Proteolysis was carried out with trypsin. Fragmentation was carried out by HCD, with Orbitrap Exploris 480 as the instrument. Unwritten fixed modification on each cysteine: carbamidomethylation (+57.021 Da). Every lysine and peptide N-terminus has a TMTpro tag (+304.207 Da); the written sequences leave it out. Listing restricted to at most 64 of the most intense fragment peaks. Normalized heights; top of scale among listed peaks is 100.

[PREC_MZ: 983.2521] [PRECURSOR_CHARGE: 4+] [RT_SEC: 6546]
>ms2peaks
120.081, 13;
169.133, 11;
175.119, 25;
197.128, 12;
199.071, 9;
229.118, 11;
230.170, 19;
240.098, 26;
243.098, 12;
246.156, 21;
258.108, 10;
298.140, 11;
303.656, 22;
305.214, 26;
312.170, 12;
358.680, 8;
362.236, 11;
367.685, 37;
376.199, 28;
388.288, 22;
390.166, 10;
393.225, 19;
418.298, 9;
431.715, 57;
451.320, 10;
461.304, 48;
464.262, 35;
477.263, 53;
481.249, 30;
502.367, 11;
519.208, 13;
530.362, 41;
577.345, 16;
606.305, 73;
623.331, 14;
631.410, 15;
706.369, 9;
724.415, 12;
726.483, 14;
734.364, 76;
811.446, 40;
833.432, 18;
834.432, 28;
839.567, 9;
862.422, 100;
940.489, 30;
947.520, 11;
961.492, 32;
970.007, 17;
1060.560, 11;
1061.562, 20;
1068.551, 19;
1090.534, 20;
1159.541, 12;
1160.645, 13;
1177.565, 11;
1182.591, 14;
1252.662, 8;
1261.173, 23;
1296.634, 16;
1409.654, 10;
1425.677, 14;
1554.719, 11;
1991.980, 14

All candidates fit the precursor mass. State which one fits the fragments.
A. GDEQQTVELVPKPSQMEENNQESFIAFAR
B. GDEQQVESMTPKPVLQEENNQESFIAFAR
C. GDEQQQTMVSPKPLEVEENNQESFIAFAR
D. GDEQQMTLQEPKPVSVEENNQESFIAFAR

B, namely GDEQQVESMTPKPVLQEENNQESFIAFAR. b and y ions with a match: 18 for A, 25 for B, 18 for C and 18 for D.

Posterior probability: 0.99
Fragment ions: 120.08: immonium F | 169.13: PV-CO internal | 175.12: y1 | 197.13: PV internal | 229.12: VE internal | 240.10: EQ-H2O internal | 246.16: y2 | 258.11: EQ internal | 305.21: whole tag | 362.24: b1 | 376.20: y3-NH3 | 393.23: y3 | 464.26: y4 | 477.26: b2 | 502.37: PK-CO internal | 530.36: PK internal | 577.35: y5 | 606.31: b3 | 631.41: TPK internal | 706.37: a4 | 724.42: y6 | 726.48: PKPV internal | 734.36: b4 | 811.45: y7 | 834.43: a5 | 839.57: PKPVL internal | 862.42: b5 | 940.49: y8 | 961.49: b6 | 970.01: b12 2+ | 1068.55: y9 | 1090.53: b7 | 1177.57: b8 | 1182.59: y10 | 1252.66: y19-NH3 2+ | 1261.17: y19 2+ | 1296.63: y11 | 1409.65: b10 | 1425.68: y12 | 1554.72: y13 | 1991.98: y17